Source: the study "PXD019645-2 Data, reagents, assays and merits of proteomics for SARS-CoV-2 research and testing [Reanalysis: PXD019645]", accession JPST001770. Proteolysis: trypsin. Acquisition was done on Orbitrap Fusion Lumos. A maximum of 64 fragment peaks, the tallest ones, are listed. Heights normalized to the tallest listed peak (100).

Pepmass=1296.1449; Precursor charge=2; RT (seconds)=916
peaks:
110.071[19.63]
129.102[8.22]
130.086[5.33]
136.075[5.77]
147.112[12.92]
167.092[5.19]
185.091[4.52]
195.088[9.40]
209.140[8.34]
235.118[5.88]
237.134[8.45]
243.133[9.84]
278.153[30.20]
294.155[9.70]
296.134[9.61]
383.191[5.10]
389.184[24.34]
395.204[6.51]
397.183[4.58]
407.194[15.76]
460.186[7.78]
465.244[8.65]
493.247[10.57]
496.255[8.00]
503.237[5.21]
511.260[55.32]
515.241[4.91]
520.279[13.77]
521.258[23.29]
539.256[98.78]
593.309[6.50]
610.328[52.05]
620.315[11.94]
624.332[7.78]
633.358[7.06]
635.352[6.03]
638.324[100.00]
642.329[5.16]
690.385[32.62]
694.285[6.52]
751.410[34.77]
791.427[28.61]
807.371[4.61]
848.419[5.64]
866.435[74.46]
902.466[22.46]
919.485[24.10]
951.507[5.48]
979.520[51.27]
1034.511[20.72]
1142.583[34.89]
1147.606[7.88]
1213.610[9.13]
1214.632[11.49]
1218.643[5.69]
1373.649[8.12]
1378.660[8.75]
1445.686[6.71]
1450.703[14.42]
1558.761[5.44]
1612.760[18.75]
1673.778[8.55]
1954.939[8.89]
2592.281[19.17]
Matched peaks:
638.324,b(7)
539.256,b(6)
866.435,b(9)
511.260,a(6)
610.328,a(7)
979.520,b(10)
1142.583,b(11)
751.410,b(8)
690.385,y(6)
278.153,y(2)
791.427,y(7)
389.184,y(3)-H2O
919.485,y(8)
902.466,y(8)-NH3
1034.511,y(9)
110.071,imm(H)
1612.760,y(14)
407.194,y(3)
520.279,y(4)
147.112,y(1)
620.315,b(7)-H2O
243.133,internal-LE
294.155,internal-GHV
296.134,internal-TGH
195.088,internal-GH
1213.610,b(12)
1378.660,y(12)
465.244,internal-HVID
237.134,internal-HV
209.140,internal-HV-CO
129.102,y(1)-H2O
1373.649,b(13)
1147.606,y(10)
460.186,internal-C[Carbamidomethyl]ALD
633.358,y(5)
395.204,internal-TGHV
136.075,imm(Y)
1218.643,y(11)
848.419,b(9)-H2O
130.086,y(1)-NH3
167.092,internal-GH-CO
397.183,internal-TTGH
Candidate sequences:
  AATTGHVIDIYAC[Carbamidomethyl]ALDQTGLLEMK | almost certain, 99%
Formula: C112H183N29O37S2 | Monoisotopic mass: 2590.2771 Da | Backbone bonds with an ion: 18 of 23 | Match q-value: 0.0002 | Measured neutral mass: 2590.275 Da | Residues the ladder does not order: A1-H6